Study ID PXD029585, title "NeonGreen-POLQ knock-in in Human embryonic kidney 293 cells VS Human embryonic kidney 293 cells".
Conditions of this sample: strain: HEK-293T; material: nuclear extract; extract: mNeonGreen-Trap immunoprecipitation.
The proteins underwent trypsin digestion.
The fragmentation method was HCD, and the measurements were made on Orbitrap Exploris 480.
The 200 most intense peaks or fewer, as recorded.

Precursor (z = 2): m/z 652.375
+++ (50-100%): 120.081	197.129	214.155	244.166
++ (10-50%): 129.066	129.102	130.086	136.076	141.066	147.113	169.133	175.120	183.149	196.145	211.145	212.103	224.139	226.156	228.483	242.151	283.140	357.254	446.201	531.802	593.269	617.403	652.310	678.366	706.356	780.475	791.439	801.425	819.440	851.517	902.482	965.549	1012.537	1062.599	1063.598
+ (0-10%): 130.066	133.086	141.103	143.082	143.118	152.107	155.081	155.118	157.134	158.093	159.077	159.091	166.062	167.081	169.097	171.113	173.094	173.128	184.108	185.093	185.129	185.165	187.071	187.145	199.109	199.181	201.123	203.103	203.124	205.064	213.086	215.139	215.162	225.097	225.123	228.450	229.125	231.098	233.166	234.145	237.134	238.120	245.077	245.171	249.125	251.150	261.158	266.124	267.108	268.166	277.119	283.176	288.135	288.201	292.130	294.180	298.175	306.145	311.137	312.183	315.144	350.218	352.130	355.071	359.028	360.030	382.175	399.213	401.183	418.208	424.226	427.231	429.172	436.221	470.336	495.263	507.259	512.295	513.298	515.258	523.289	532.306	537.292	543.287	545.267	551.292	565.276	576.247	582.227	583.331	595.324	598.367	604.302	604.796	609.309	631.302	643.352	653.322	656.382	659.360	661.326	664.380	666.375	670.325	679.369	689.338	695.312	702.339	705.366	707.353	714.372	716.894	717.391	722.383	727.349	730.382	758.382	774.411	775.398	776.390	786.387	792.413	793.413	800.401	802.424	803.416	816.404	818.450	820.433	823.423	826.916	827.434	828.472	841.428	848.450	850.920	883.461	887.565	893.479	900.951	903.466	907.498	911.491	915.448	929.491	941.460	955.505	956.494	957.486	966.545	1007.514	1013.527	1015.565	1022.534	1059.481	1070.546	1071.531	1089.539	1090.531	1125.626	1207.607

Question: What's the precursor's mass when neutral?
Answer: M = (m/z − 1.00728) × 2 = 1302.735 Da.

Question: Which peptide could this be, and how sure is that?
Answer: QLPNAYFLLPK
Assignment confidence: 99%
Close rivals: nothing close

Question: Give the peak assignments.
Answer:
m/z 214.155: a2+
m/z 244.166: y2+
m/z 120.081: F immonium
m/z 1062.599: y9+
m/z 706.356: int PNAYFL
m/z 129.102: y1-H2O+
m/z 283.140: int PNA
m/z 136.076: Y immonium
m/z 242.151: b2+
m/z 593.269: int PNAYF
m/z 147.113: y1+
m/z 224.139: b2-H2O+
m/z 446.201: int PNAY
m/z 531.802: y9++
m/z 965.549: y8+
m/z 1063.598: y9+ M+1
m/z 357.254: y3+
m/z 617.403: y5+
m/z 226.156: y2-H2O+
m/z 130.086: y1-NH3+
m/z 780.475: y6+
m/z 929.491: b8-H2O+
m/z 507.259: b5-NH3+
m/z 707.353: int PNAYFL M+1
m/z 424.226: int YFL
m/z 495.263: int AYFL
m/z 816.404: b7-H2O+
m/z 523.289: y9-NH3++
m/z 532.306: y9++ M+1
m/z 245.171: y2+ M+1
m/z 436.221: b4-NH3+
m/z 670.325: b6-NH3+
m/z 382.175: int AYF
m/z 470.336: y4+
m/z 966.545: y8+ M+1
m/z 225.123: b2-NH3+

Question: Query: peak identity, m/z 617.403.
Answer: For m/z 617.403, the assignment is y5+: the last 5 residues (FLLPK), charge 1+.

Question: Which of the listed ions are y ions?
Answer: y1, y2, y3, y4, y5, y6, y8 and y9.

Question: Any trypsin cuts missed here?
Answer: None present.